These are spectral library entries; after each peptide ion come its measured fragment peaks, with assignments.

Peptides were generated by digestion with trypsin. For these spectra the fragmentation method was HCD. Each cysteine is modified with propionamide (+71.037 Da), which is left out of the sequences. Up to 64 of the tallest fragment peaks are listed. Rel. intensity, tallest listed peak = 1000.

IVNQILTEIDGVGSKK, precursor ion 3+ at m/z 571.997
mz[1259.720]=171 [y12]
mz[1146.635]=392 [y11]
mz[1128.619]=38 [y11-H2O]
mz[1033.550]=414 [y10]
mz[1015.538]=49 [y10-H2O]
mz[932.504]=178 [y9]
mz[914.516]=52
mz[881.518]=52
mz[803.464]=154 [y8]
mz[768.442]=56
mz[751.913]=62
mz[690.377]=315 [y7]
mz[658.395]=54
mz[588.351]=40
mz[584.317]=41
mz[575.349]=291 [y6]
mz[568.348]=50 [b5]
mz[528.312]=74
mz[515.297]=47
mz[469.278]=64 [internal NQIL]
mz[457.255]=79
mz[455.260]=72 [b4]
mz[419.261]=230 [y4]
mz[386.240]=43
mz[356.240]=38
mz[356.192]=400 [internal NQI]
mz[344.229]=43 [y3-H2O]
mz[339.167]=78
mz[327.203]=61 [b3]
mz[326.171]=73
mz[315.204]=69
mz[311.172]=48
mz[301.256]=86
mz[263.069]=60
mz[243.109]=696 [internal NQ]
mz[229.118]=85 [internal ID]
mz[228.135]=64
mz[226.081]=184
mz[216.135]=40 [internal SK]
mz[215.138]=55 [internal LT]
mz[214.156]=55
mz[213.159]=238 [b2]
mz[211.145]=44
mz[209.055]=45
mz[201.123]=115 [internal ID-CO]
mz[199.181]=58
mz[197.129]=80 [internal LT-H2O]
mz[187.144]=63 [internal LT-CO]
mz[185.165]=1000 [a2]
mz[185.128]=64
mz[183.149]=53
mz[183.113]=54
mz[182.045]=44
mz[175.119]=120
mz[169.133]=44
mz[169.097]=42
mz[158.092]=53
mz[147.112]=114 [y1]
mz[143.118]=49
mz[136.076]=82
mz[132.077]=181
mz[130.086]=53 [y1-NH3]
mz[129.102]=354 [y1-H2O]
mz[120.081]=189
Certainty: very high